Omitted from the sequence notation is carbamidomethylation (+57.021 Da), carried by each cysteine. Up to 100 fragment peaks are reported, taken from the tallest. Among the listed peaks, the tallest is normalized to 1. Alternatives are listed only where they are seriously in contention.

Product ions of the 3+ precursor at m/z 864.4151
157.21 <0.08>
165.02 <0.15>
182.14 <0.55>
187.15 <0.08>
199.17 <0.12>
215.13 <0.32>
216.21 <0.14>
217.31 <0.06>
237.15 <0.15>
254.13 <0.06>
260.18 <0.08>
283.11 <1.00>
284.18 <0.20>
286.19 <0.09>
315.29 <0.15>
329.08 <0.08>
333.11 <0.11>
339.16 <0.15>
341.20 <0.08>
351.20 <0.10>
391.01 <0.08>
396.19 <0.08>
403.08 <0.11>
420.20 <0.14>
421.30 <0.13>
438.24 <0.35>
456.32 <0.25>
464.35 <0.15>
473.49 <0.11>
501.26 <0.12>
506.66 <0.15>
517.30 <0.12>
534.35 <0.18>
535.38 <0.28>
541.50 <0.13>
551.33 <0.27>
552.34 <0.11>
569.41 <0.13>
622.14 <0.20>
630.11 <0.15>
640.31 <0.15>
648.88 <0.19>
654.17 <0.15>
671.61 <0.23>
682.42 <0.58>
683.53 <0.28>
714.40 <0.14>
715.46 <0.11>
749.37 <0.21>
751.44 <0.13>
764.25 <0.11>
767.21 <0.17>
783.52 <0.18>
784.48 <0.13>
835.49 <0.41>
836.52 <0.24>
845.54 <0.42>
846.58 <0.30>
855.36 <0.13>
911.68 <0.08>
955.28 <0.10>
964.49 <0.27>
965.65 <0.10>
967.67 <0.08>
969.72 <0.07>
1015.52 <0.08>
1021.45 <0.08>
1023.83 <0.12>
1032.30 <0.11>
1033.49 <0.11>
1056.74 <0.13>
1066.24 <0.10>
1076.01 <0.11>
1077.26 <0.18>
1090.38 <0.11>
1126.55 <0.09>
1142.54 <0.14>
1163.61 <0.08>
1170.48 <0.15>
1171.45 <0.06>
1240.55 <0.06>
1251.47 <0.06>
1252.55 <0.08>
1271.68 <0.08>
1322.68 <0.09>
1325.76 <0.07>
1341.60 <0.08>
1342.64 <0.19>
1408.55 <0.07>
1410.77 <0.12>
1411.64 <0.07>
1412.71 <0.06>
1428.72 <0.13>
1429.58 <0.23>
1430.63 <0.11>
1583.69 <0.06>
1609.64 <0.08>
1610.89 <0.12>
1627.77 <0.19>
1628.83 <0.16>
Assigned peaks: y2 at 283.11; y1 at 182.14; y9 at 964.49; b15 at 1429.58; b14 at 1342.64; b17 at 1627.77; b17 13C at 1628.83; b12 at 1170.48; a12 or y23-H2O++ at 1142.54; b15 13C at 1430.63; b20++ at 955.28; y9 13C at 965.65; y25++ at 1252.55; b13 at 1271.68; y3 at 396.19; b19++ at 911.68; b14-NH3 at 1325.76; b12 13C at 1171.45
Suggested sequence: SN[Deamidated]SSGNLHMAGLTASPTPPSSSIITY (prob. 0.65) or SNSSGN[Deamidated]LHMAGLTASPTPPSSSIITY (prob. 0.30)
Too few site-determining ions to place the modification firmly.
Species: Homo sapiens
Neutral mass: 2590.223 Da

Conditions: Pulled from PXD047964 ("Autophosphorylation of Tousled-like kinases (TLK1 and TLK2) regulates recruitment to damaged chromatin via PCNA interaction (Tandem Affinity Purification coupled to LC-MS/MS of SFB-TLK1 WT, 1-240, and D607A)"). Derived from Homo sapiens. Conditions of this sample: strain: HEK293T; material: cells; treatment: tandem affinity purification with SFB-TLK1 bait; extract: streptavidin and S-protein affinity purified complexes. Protein digestion was performed with trypsin. Run on Orbitrap Fusion Lumos. The fragment scans are low resolution (about ±0.5 m/z).